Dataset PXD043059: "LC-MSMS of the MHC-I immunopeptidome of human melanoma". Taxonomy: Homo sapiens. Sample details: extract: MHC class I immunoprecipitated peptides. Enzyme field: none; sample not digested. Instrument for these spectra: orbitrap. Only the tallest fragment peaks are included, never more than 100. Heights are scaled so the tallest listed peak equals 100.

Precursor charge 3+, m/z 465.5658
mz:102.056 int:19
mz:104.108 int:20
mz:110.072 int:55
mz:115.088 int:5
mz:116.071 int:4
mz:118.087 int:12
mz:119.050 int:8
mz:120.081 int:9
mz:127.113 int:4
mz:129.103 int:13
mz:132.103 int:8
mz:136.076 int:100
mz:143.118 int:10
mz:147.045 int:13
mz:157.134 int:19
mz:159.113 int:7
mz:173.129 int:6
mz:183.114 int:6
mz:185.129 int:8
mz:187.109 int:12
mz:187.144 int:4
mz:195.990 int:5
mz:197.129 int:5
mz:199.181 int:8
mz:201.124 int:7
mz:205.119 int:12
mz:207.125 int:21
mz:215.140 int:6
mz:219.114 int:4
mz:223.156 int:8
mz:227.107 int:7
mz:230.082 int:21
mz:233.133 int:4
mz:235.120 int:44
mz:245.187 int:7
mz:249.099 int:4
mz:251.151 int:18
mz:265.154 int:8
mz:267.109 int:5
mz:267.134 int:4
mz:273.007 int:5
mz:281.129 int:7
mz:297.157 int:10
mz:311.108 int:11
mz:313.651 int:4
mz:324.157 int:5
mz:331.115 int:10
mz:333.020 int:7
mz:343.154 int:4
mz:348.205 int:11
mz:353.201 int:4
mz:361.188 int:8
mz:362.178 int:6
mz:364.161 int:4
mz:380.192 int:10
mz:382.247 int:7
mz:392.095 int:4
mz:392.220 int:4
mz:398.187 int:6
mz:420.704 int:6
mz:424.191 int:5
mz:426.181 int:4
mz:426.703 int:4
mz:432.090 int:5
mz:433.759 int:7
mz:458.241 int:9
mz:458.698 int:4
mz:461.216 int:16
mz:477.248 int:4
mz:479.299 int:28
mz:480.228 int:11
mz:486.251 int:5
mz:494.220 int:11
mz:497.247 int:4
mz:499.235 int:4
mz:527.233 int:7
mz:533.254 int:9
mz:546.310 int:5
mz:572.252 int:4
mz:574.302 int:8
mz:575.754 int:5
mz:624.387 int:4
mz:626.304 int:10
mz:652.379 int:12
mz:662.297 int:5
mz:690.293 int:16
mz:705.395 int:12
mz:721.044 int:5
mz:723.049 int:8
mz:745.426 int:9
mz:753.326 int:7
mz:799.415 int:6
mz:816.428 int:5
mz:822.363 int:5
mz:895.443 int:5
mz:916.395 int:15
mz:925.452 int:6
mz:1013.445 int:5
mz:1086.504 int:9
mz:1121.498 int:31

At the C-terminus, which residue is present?
Leucine or isoleucine, written L/I.

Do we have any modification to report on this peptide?
Yes, it bears oxidation on M2.

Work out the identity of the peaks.
immonium Y 136.076, immonium H 110.072, y4 479.299, immonium E 102.056, b5 690.293, int(PEPH) 461.216, b7 916.395, y6 705.395, int(PHI) 348.205, b2 311.108, int(IHE) 380.192, b9-CH4SO 1086.504, y1 132.103, int(PEPHI) 574.302, y3 382.247, y2 245.187, int(M(ox)IHE) 527.233, b4++ 281.129, int(M(ox)IH) 398.187, b9++ 575.754, b8 1013.445, a5 662.297, y7-H2O 816.428, y8++ 486.251, int(PEP) 324.157, b3 424.191, y6++ 353.201, y8-H2O++ 477.248, b7++ 458.698, int(HEP) 364.161

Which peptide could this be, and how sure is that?
#1 YM(ox)IHEPEPHIL | 99%

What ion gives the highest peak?
That peak, m/z 136.076, is immonium Y: the immonium ion of tyrosine.